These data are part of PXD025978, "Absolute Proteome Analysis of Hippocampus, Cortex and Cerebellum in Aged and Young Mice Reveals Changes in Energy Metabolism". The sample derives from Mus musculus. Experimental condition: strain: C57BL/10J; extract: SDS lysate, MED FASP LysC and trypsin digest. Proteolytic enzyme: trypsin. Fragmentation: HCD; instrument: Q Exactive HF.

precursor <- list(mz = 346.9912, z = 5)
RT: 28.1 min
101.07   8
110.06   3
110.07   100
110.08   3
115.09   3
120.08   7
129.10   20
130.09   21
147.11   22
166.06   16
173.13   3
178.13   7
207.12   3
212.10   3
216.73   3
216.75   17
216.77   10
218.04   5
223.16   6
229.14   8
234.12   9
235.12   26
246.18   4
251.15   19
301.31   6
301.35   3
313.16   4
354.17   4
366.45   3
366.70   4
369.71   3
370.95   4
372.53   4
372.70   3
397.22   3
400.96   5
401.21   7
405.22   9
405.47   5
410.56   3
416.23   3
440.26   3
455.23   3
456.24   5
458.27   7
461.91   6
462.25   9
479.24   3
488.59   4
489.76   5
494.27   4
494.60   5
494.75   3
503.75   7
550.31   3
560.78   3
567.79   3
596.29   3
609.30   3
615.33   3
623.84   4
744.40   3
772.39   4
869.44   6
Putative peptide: LHPHFSRIMHQTVK
How sure: 0.99
Error: -0.1 ppm | Backbone bonds with an ion: 6 of 13 | Organism: Mus musculus | Measured neutral mass: 1729.920 Da | Order not fixed by the main ion series: L1-H2, S6-T12
Fragment matches:
101.07   8 immonium Q
110.06   3 ?
110.07   100 immonium H
110.08   3 ?
115.09   3 ?
120.08   7 immonium F
129.10   20 y1-H2O
130.09   21 y1-NH3
147.11   22 y1
166.06   16 ?
173.13   3 ?
178.13   7 ?
207.12   3 internal HP-CO
212.10   3 ?
216.73   3 ?
216.75   17 ?
216.77   10 ?
218.04   5 ?
223.16   6 a2
229.14   8 y4-H2O²⁺
234.12   9 ?
235.12   26 internal HP
246.18   4 y2
251.15   19 b2
301.31   6 ?
301.35   3 ?
313.16   4 ?
354.17   4 ?
366.45   3 ?
366.70   4 ?
369.71   3 ?
370.95   4 ?
372.53   4 ?
372.70   3 ?
397.22   3 ?
400.96   5 ?
401.21   7 ?
405.22   9 ?
405.47   5 ?
410.56   3 ?
416.23   3 y10³⁺
440.26   3 ?
455.23   3 ?
456.24   5 ?
458.27   7 ?
461.91   6 y11³⁺
462.25   9 y11³⁺ isotope
479.24   3 ?
488.59   4 ?
489.76   5 ?
494.27   4 y12³⁺
494.60   5 y12³⁺ isotope
494.75   3 ?
503.75   7 ?
550.31   3 y9²⁺
560.78   3 ?
567.79   3 ?
596.29   3 ?
609.30   3 ?
615.33   3 y10-NH3²⁺
623.84   4 y10²⁺
744.40   3 ?
772.39   4 ?
869.44   6 ?